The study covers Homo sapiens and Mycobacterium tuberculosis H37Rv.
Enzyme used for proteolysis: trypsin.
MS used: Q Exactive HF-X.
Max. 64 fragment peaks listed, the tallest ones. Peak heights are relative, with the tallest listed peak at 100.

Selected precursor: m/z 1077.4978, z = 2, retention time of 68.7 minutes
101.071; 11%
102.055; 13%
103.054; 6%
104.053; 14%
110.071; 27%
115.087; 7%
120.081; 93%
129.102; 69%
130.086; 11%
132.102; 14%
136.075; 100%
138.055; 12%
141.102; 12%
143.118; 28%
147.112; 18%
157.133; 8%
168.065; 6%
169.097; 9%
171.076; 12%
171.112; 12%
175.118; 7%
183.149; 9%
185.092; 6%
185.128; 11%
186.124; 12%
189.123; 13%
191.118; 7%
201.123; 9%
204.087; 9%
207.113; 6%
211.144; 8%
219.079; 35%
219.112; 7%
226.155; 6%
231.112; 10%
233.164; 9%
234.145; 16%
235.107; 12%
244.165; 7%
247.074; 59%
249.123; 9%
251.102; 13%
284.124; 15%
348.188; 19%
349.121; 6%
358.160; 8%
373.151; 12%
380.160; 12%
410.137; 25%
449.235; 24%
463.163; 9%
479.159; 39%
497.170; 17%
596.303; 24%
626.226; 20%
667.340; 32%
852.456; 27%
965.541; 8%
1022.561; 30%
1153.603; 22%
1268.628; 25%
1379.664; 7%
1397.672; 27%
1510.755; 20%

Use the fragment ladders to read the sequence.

Precursor at m/z 1077.4978 and 2+, hence neutral mass 2152.981 Da.

y series | from C-terminus | start H2O + H+ (19.018):
y1 147.112: +128.094 = K
y2 234.145: +87.033 = S
y3 348.188: +114.043 = N
y4 449.235: +101.047 = T
y5 596.303: +147.068 = F
y6 667.340: +71.037 = A
y7 852.456: +185.116 = K(+57.02)
y8 965.541: +113.085 = L/I
y9 1022.561: +57.020 = G
y10 1153.603: +131.042 = M
y11 1268.628: +115.025 = D
y12 1397.672: +129.044 = E
y13 1510.755: +113.083 = L/I
Step from the final y ion to the whole peptide (MH+): 643.23 = an unread stretch

b ions: N-terminus first, starting mass one proton (1.007):
b2 247.074: +246.067 = possibly D + M
b3 410.137: +163.063 = Y
b4 497.170: +87.033 = S

Joining the ladders at b 497.170 and y 1510.755: 147.07 = F

Sequence with mass gaps: [gap 246.067]YSFLEDMGLK(+57.02)AFTNSK. Leu and Ile weigh the same, so both are written L.

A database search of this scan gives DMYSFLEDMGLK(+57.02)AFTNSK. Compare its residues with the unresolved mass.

The gap of 246.067 is DM, calculated 246.067.
The peptide's calculated mass is 2152.981 Da.

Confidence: fairly confident, 90%
Peak annotations:
  147.112 y1 +K
  234.145 y2 +S
  348.188 y3 +N
  449.235 y4 +T
  596.303 y5 +F
  667.340 y6 +A
  852.456 y7 +K(+57.02)
  965.541 y8 +L
  1022.561 y9 +G
  1153.603 y10 +M
  1268.628 y11 +D
  1397.672 y12 +E
  1510.755 y13 +L
  247.074 b2 +DM
  410.137 b3 +Y
  497.170 b4 +S
  129.102 y1-H2O
  130.086 y1-NH3
  1379.664 y12-H2O
  479.159 b4-H2O
  626.226 b5-H2O
  219.079 a2
  143.118 internal GL-CO
  171.112 internal GL
  191.118 internal AF-CO
  207.113 internal SF-CO
  219.112 internal AF
  231.112 internal FT-H2O
  235.107 internal SF
  249.123 internal FT
  251.102 internal YS
  358.160 internal LED
  102.055 immonium E
  104.053 immonium M
  120.081 immonium F
  136.075 immonium Y